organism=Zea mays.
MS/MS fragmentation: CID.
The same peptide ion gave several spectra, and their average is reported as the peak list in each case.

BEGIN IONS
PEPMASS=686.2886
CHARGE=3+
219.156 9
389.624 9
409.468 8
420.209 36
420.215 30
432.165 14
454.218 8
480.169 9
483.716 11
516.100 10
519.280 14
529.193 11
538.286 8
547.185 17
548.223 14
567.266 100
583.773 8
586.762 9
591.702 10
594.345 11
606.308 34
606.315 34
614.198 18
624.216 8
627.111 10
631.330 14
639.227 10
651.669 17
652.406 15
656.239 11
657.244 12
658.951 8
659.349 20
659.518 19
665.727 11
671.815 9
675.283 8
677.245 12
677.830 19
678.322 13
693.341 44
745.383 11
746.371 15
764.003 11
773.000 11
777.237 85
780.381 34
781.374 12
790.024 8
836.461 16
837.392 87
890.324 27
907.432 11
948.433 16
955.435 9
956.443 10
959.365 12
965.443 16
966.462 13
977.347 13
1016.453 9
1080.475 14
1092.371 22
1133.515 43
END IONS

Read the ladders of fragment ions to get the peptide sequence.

Neutral precursor mass: 2055.844 Da, from m/z 686.2886 at charge 3+.

y ladder, read from the C-terminal end, beginning with water plus a proton (19.018):
y? 420.215: +401.197 = a gap of unknown composition
y? 519.280: +99.065 = V
y? 606.315: +87.035 = S
y? 693.341: +87.026 = S
y? 780.381: +87.040 = S
y? 837.392: +57.011 = G
y? 965.443: +128.051 = Q
y? 1080.475: +115.032 = D
MH+ - last y ion: 976.38 = a gap of unknown composition

Stepping through the b ions from the N-terminus, beginning from a proton (1.007):
b? 432.165: +431.158 = a gap of unknown composition
b? 547.185: +115.020 = D
b? 777.237: +230.052 = a gap consistent with D + D
b? 890.324: +113.087 = L/I
b? 977.347: +87.023 = S
b? 1092.371: +115.024 = D

Sequence with mass gaps: [431.158]D[230.052]LSDQGSSSV[401.197]. L is written for L/I.

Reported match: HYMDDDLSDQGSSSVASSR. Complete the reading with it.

431.158 = HYM (calculated 431.163)
230.052 = DD (calculated 230.054)
401.197 = ASSR (calculated 401.202)
Peptide mass: 2055.844 Da (calculated).

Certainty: very high
Identified fragments: y4 (420.215); y5 (519.280); y6 (606.315); y7 (693.341); y8 (780.381); y9 (837.392); y10 (965.443); y11 (1080.475); b3 (432.165); b4 (547.185); b6 (777.237); b7 (890.324); b8 (977.347); b9 (1092.371); b11++ (639.227); y10-NH3 (948.433); b4-H2O (529.193); b8-H2O (959.365); b8-H2O++ (480.169); y8 M+1 (781.374); y10 M+1 (966.462)